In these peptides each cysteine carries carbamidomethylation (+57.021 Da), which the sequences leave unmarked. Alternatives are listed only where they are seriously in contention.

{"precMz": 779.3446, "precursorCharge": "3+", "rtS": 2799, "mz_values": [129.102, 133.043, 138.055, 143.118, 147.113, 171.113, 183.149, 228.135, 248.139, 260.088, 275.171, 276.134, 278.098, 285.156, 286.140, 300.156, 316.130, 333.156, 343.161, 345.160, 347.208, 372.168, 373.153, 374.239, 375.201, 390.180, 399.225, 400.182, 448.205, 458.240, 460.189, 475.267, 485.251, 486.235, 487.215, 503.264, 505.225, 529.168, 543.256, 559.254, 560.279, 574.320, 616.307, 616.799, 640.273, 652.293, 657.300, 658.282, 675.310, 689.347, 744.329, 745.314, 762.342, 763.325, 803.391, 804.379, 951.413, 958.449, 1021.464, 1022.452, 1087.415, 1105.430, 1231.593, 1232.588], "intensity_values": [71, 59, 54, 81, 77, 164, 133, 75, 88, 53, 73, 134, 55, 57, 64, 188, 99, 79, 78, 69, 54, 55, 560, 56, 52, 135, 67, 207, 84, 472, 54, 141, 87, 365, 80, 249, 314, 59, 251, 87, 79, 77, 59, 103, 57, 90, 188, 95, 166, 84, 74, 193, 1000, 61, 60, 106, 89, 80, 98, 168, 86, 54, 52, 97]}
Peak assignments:
ion	m/z
y1-H2O+	129.10
immonium C(cam)	133.04
a2+	143.12
y1+	147.11
b2+	171.11
y2+	275.17
b3+	300.16
y3+	374.24
b4+	399.23
b5+	559.25
y5+	574.32
y11++	616.31
y7+	803.39
y9+	1021.46
b10-H2O+	1087.42
b10+	1105.43
y11+	1231.59
ID: VAEVCPDCSSPIAM[Oxidation]DNAEVQK
Assignment confidence: almost certain
Calculated mass: 2335.0130 Da | Share of listed intensity explained: 17% | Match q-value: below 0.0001 | Protein: Cystatin fetuin-B-type domain-containing protein (A0A8P4G3X5) | Organism: Dicentrarchus labrax | Stretches of unproven order: V1-A2, P6-S10, P11-I12, A13-M14, D15-N16, A17-E18

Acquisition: The sample was prepared from Dicentrarchus labrax. The study characterises the serum proteome of European sea bass by shotgun proteomics and compares serum from fish vaccinated against red-spotted grouper nervous necrosis nodavirus (RGNNV) with serum from unvaccinated fish. Experimental condition: material: blood serum. Proteins were subjected to digestion with trypsin. Data acquired on Orbitrap Exploris 480.